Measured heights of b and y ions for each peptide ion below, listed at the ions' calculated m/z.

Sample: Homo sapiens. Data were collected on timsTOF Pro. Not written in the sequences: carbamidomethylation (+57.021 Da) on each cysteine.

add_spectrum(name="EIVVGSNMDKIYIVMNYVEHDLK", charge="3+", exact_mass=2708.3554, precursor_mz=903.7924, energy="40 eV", ions={243.134: (415, "b2"), 260.197: (528, "y2"), 342.202: (415, "b3"), 498.292: (490, "b5"), 641.325: (478, "y5"), 740.394: (999, "y6"), 903.457: (214, "y7"), 1017.500: (591, "y8"), 1106.542: (572, "y18²⁺"), 1135.053: (440, "y19²⁺"), 1184.587: (339, "y20²⁺"), 1186.614: (132, "b11"), 1234.122: (528, "y21²⁺"), 1247.609: (434, "y10")})

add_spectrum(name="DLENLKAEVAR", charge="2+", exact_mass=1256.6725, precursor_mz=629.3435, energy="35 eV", ions={472.204: (770, "b4"), 474.267: (219, "y4"), 545.304: (958, "y5"), 585.288: (312, "b5"), 673.399: (520, "y6"), 713.383: (364, "b6"), 784.420: (114, "b7"), 786.483: (999, "y7"), 900.526: (562, "y8"), 1012.531: (697, "b9"), 1029.569: (260, "y9")})

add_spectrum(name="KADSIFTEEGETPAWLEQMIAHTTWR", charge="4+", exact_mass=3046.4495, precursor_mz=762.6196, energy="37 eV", ions={462.246: (357, "y3"), 515.282: (598, "b5"), 563.294: (598, "y4"), 572.290: (438, "y9²⁺"), 636.811: (539, "y10²⁺"), 662.351: (452, "b6"), 693.353: (685, "y11²⁺"), 700.353: (518, "y5"), 763.398: (379, "b7"), 771.390: (999, "y6"), 821.912: (510, "y13²⁺"), 870.438: (912, "y14²⁺"), 884.474: (387, "y7"), 892.441: (357, "b8"), 985.483: (503, "y16²⁺"), 1013.994: (481, "y17²⁺"), 1015.514: (561, "y8"), 1143.036: (897, "y19²⁺"), 1143.573: (503, "y9"), 1207.548: (620, "b11")})

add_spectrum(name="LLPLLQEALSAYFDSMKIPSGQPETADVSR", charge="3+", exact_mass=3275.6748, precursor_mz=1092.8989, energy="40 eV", ions={550.396: (463, "b5"), 622.299: (284, "y12²⁺"), 678.455: (715, "b6"), 807.497: (484, "b7"), 874.427: (526, "y8"), 878.535: (579, "b8"), 982.973: (831, "y18²⁺"), 991.619: (999, "b9"), 1017.553: (579, "b18²⁺"), 1064.504: (883, "y19²⁺"), 1202.135: (841, "b22²⁺"), 1243.591: (200, "y12"), 1364.150: (536, "y25²⁺")})

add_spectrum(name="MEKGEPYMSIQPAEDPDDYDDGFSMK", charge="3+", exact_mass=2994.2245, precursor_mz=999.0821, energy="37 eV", ions={278.153: (577, "y2"), 389.185: (598, "b3"), 446.207: (176, "b4"), 569.275: (563, "y5"), 575.249: (605, "b5"), 645.253: (823, "y11²⁺"), 647.794: (542, "b11²⁺"), 672.302: (689, "b6"), 684.302: (394, "y6"), 731.839: (999, "b13²⁺"), 796.360: (310, "b14²⁺"), 799.329: (647, "y7"), 802.807: (457, "y14²⁺"), 835.365: (605, "b7"), 851.333: (697, "y15²⁺"), 853.874: (514, "b15²⁺"), 915.362: (577, "y16²⁺"), 959.914: (148, "b17²⁺"), 962.392: (584, "y8"), 966.406: (436, "b8"), 971.904: (500, "y17²⁺"), 1053.438: (106, "b9"), 1166.522: (520, "b10"), 1210.999: (563, "y21²⁺"), 1289.499: (324, "y11"), 1294.581: (317, "b11"), 1533.569: (577, "y13"), 1701.658: (148, "y15")})

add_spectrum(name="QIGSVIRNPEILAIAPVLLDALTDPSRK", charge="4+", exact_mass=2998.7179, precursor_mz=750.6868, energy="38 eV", ions={303.214: (595, "y2"), 444.251: (859, "y8²⁺"), 483.280: (808, "b9²⁺"), 487.299: (698, "y4"), 547.801: (720, "b10²⁺"), 602.326: (896, "y5"), 604.343: (543, "b11²⁺"), 614.848: (691, "y11²⁺"), 660.885: (852, "b12²⁺"), 696.404: (455, "b13²⁺"), 703.373: (646, "y6"), 712.909: (874, "y13²⁺"), 748.428: (500, "y14²⁺"), 752.946: (668, "b14²⁺"), 804.970: (999, "y15²⁺"), 816.457: (309, "y7"), 840.488: (896, "y16²⁺"), 887.495: (749, "y8"), 897.030: (691, "y17²⁺"), 1002.521: (316, "y9"), 1094.595: (382, "b10"), 1115.605: (235, "y10"), 1123.641: (646, "y21²⁺"), 1207.679: (977, "b11"), 1228.690: (455, "y11"), 1424.811: (595, "y13")})

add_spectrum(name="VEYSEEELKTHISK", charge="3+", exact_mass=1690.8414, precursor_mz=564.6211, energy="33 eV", ions={234.145: (482, "y2"), 347.229: (573, "y3"), 484.288: (324, "y4"), 542.803: (715, "y9²⁺"), 585.336: (301, "y5"), 607.325: (312, "y10²⁺"), 650.841: (693, "y11²⁺"), 713.430: (613, "y6"), 732.372: (999, "y12²⁺"), 796.894: (624, "y13²⁺"), 826.515: (284, "y7"), 866.341: (148, "b7"), 955.557: (125, "y8"), 1084.600: (227, "y9"), 1213.642: (125, "y10"), 1300.674: (307, "y11")})

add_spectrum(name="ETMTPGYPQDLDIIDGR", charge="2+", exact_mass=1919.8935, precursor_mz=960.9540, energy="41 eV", ions={347.167: (999, "y3"), 362.138: (313, "b3"), 460.251: (546, "y4"), 463.186: (906, "b4"), 573.336: (440, "y5"), 617.260: (793, "b6"), 780.323: (360, "b7"), 801.446: (519, "y7"), 916.473: (519, "y8"), 1044.532: (626, "y9"), 1141.585: (913, "y10"), 1304.648: (160, "y11"), 1348.573: (286, "b12"), 1458.722: (426, "y13"), 1559.770: (260, "y14")})

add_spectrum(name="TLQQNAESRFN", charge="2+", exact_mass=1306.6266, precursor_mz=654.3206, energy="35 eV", ions={280.129: (436, "y2"), 343.198: (401, "b3"), 436.230: (446, "y3"), 471.256: (137, "b4"), 523.262: (360, "y4"), 652.305: (999, "y5"), 723.342: (254, "y6"), 837.385: (533, "y7"), 965.444: (264, "y8"), 1028.512: (51, "b9"), 1093.502: (370, "y9")})

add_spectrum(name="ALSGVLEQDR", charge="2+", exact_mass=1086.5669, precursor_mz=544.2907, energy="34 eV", ions={418.204: (370, "y3"), 547.247: (347, "y4"), 660.331: (999, "y5"), 759.400: (185, "y6"), 816.421: (416, "y7"), 903.453: (987, "y8"), 1016.537: (52, "y9")})

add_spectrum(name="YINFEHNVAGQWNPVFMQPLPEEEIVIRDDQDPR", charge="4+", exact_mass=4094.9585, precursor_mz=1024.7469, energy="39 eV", ions={272.172: (859, "y2"), 277.155: (74, "b2"), 787.363: (603, "b13²⁺"), 912.460: (999, "y15²⁺"), 958.958: (371, "b16²⁺"), 960.987: (908, "y16²⁺"), 1014.496: (520, "y8"), 1024.478: (982, "b17²⁺"), 1025.016: (487, "y17²⁺"), 1090.536: (603, "y18²⁺"), 1145.537: (429, "b10"), 1164.070: (669, "y19²⁺"), 1262.131: (743, "y21²⁺"), 1273.596: (165, "b11"), 1459.675: (74, "b12")})

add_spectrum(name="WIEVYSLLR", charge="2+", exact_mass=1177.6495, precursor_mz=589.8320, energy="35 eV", ions={429.213: (257, "b3"), 488.319: (305, "y4"), 651.382: (700, "y5"), 750.451: (616, "y6"), 879.493: (999, "y7"), 992.578: (114, "y8")})

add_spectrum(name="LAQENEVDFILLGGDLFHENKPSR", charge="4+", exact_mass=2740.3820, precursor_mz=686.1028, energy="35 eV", ions={359.204: (270, "y3"), 434.225: (225, "y7²⁺"), 442.230: (273, "b4"), 487.299: (361, "y4"), 564.301: (248, "y9²⁺"), 601.342: (83, "y5"), 621.815: (333, "y10²⁺"), 650.326: (293, "y11²⁺"), 678.836: (999, "y12²⁺"), 685.315: (171, "b6"), 730.384: (410, "y6"), 735.378: (327, "y13²⁺"), 784.384: (63, "b7"), 791.920: (285, "y14²⁺"), 848.462: (230, "y15²⁺"), 867.443: (125, "y7"), 899.411: (288, "b8"), 921.997: (145, "y16²⁺"), 979.510: (168, "y17²⁺"), 1014.512: (131, "y8"), 1046.479: (199, "b9"), 1159.563: (114, "b10")})

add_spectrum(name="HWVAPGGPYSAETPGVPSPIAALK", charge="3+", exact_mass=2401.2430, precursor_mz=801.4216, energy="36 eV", ions={296.156: (284, "b5²⁺"), 324.146: (342, "b2"), 353.177: (574, "b7²⁺"), 398.750: (999, "y8²⁺"), 423.214: (309, "b3"), 494.251: (393, "b4"), 525.321: (606, "y11²⁺"), 526.751: (716, "b10²⁺"), 562.270: (883, "b11²⁺"), 575.845: (896, "y12²⁺"), 626.791: (683, "b12²⁺"), 648.325: (374, "b6"), 699.440: (406, "y7"), 705.347: (947, "b7"), 796.493: (806, "y8"), 895.561: (348, "y9"), 952.583: (516, "y10"), 965.463: (213, "b9"), 1049.635: (284, "y11"), 1052.495: (503, "b10"), 1123.532: (406, "b11"), 1150.683: (277, "y12"), 1252.575: (412, "b12"), 1353.622: (258, "b13")})